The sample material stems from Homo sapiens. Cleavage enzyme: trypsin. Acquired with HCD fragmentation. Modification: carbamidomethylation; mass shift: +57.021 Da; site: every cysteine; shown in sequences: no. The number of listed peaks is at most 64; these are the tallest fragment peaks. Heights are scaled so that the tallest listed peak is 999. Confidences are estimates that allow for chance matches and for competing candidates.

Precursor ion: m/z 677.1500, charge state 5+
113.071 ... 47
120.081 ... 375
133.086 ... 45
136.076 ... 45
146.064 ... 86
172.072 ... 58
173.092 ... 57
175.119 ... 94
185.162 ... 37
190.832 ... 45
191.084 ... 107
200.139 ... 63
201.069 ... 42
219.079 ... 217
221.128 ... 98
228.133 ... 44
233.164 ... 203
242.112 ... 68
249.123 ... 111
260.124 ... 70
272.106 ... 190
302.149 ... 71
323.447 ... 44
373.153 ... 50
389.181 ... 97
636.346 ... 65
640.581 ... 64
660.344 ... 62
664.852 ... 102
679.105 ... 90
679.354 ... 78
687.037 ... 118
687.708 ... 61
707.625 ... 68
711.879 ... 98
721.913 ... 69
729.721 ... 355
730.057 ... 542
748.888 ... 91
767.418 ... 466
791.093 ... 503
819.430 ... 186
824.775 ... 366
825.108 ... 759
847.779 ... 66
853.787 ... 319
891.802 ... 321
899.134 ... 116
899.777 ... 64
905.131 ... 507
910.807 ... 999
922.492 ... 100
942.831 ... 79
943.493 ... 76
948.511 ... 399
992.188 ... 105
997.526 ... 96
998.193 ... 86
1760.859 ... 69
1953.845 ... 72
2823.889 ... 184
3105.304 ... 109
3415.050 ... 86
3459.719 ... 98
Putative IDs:
* MSATFIGNSTAIQELFKRISEQFTAMFRR at M+1 - 55%
* MSATFIGN[+0.9840]STAIQELFKRISEQFTAMFRR - 15%
* MSATFIGNSTAIQ[+0.9840]ELFKRISEQFTAMFRR - 10%
* MSATFIGNSTAIQELFKRISEQ[+0.9840]FTAMFRR - 10%
Neutral mass: 3380.714 Da (M+1 peak)
Marked peaks, taking the likeliest candidate:
113.071 ... 47 (?)
120.081 ... 375 (imm. F)
133.086 ... 45 (?)
136.076 ... 45 (?)
146.064 ... 86 (?)
172.072 ... 58 (int. GN)
173.092 ... 57 (int. AT)
175.119 ... 94 (y1)
185.162 ... 37 (?)
190.832 ... 45 (?)
191.084 ... 107 (a2)
200.139 ... 63 (?)
201.069 ... 42 (b2-H2O)
219.079 ... 217 (b2)
221.128 ... 98 (int. TF-CO)
228.133 ... 44 (?)
233.164 ... 203 (?)
242.112 ... 68 (int. SAT-H2O)
249.123 ... 111 (int. TF)
260.124 ... 70 (int. SAT)
272.106 ... 190 (b3-H2O)
302.149 ... 71 (?)
323.447 ... 44 (?)
373.153 ... 50 (b4-H2O)
389.181 ... 97 (?)
636.346 ... 65 (?)
640.581 ... 64 (?)
660.344 ... 62 (?)
664.852 ... 102 (?)
679.105 ... 90 (?)
679.354 ... 78 (?)
687.037 ... 118 (y16+++)
687.708 ... 61 (?)
707.625 ... 68 (?)
711.879 ... 98 (?)
721.913 ... 69 (?)
729.721 ... 355 (y17+++)
730.057 ... 542 (y17+++ isotope)
748.888 ... 91 (?)
767.418 ... 466 (y18+++)
791.093 ... 503 (y19+++)
819.430 ... 186 (?)
824.775 ... 366 (y20+++)
825.108 ... 759 (y20+++ isotope)
847.779 ... 66 (?)
853.787 ... 319 (y21+++)
891.802 ... 321 (y22+++)
899.134 ... 116 (?)
899.777 ... 64 (?)
905.131 ... 507 (?)
910.807 ... 999 (y23+++)
922.492 ... 100 (?)
942.831 ... 79 (?)
943.493 ... 76 (?)
948.511 ... 399 (y24+++)
992.188 ... 105 (?)
997.526 ... 96 (y25+++)
998.193 ... 86 (?)
1760.859 ... 69 (?)
1953.845 ... 72 (?)
2823.889 ... 184 (?)
3105.304 ... 109 (?)
3415.050 ... 86 (?)
3459.719 ... 98 (?)